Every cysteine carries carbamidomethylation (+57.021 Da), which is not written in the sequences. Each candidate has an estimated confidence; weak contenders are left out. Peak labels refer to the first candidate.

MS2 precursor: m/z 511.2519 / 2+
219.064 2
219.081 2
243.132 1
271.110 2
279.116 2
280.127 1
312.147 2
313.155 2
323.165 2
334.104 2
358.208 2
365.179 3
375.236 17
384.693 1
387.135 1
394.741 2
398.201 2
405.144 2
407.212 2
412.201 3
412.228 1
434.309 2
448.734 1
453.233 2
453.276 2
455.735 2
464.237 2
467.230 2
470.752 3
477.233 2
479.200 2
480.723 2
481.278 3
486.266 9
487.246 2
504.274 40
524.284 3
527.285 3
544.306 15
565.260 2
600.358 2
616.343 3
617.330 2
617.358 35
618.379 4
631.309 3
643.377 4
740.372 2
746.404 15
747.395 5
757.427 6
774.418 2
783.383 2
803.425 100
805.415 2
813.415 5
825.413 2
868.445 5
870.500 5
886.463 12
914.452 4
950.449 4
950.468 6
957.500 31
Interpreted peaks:
mz,ion
375.236,y3+ +SLR
504.274,y4+ +E
617.358,y5+ +L
746.404,y6+ +E
803.425,y7+ +G
950.468,y8+ +M[Oxidation]
219.081,b2+ +AM[Oxidation]
405.144,b4+ +GE
358.208,y3-NH3+
486.266,y4-H2O+
487.246,y4-NH3+
886.463,y8-CH4SO+
467.230,y8-NH3++
387.135,b4-H2O+
243.132,internal EL
Best hit: AM[Oxidation]GELESLR
Conf.: 0.99
Modified residues: oxidation on M2; Mass error: -1.7 ppm; Intensity explained: 60%; Cleavages seen: 6 of 8; Taxon: Caulobacter vibrioides; Residues whose order the peaks leave open: S7-R9

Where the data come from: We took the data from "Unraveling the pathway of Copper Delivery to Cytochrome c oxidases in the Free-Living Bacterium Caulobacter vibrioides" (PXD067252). Taxon: Caulobacter vibrioides NA1000. The digest was prepared with trypsin. Instrument | timsTOF Pro.